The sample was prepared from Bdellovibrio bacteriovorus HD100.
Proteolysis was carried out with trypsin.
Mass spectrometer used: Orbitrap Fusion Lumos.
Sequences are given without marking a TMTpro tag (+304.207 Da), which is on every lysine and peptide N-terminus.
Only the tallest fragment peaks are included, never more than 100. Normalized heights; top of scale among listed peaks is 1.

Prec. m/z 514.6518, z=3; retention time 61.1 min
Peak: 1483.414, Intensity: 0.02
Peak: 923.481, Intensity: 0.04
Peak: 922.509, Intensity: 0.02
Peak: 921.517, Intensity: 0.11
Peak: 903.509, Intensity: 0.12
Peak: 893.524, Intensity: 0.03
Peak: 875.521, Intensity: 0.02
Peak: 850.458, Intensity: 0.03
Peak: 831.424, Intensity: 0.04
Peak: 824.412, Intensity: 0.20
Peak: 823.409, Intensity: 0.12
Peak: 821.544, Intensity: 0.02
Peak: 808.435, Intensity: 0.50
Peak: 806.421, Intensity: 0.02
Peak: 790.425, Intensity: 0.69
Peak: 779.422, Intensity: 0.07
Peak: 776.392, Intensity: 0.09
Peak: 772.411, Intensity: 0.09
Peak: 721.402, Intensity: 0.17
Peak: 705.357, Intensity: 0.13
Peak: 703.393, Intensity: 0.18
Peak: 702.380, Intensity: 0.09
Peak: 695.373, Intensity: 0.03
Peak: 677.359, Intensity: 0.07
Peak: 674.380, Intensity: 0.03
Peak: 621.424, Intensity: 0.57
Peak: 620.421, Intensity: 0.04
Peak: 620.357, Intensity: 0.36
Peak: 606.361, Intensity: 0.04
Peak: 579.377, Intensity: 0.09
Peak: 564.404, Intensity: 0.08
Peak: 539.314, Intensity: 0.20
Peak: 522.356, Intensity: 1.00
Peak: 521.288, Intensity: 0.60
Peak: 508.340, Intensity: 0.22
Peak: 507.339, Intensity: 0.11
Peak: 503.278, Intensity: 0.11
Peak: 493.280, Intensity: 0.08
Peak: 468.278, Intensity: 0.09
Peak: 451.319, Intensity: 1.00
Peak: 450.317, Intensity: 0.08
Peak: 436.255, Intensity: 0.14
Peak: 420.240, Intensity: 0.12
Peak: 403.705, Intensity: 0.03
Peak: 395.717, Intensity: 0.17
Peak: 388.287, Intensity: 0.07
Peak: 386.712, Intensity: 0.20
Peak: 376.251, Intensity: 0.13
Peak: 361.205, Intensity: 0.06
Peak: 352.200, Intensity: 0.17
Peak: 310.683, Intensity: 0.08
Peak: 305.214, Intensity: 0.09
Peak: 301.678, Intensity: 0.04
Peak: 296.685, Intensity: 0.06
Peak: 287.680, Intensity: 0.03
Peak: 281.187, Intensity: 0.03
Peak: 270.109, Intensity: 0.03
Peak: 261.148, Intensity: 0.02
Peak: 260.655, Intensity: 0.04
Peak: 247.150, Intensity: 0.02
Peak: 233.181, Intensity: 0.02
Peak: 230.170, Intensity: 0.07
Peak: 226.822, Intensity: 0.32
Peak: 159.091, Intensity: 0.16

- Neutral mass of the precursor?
  It comes to 1540.934 Da, via (m/z − 1.00728) × 3.

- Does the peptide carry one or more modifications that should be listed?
  None.

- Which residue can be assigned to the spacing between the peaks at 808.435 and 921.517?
  Observed difference: 113.082. Matching residue: leucine or isoleucine (L/I). Residue mass: 113.084.

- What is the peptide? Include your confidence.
  1) DTVTSIVAK: secure

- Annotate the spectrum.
    451.319 y1
  522.356 y2
  790.425 b5-H2O
  521.288 b2
  621.424 y3
  808.435 b5
  620.357 b3
  703.393 b4-H2O
  721.402 b4
  420.240 b1
  903.509 b6-H2O
  921.517 b6
  503.278 b2-H2O
  305.214 whole tag
  893.524 a6
  821.544 y5

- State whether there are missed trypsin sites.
  Count: 0.

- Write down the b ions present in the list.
  b1, b2, b3, b4, b5 and b6.

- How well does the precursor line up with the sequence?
  Computed m/z 514.6513, giving +0.9 ppm error.

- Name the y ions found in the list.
  y1, y2, y3 and y5.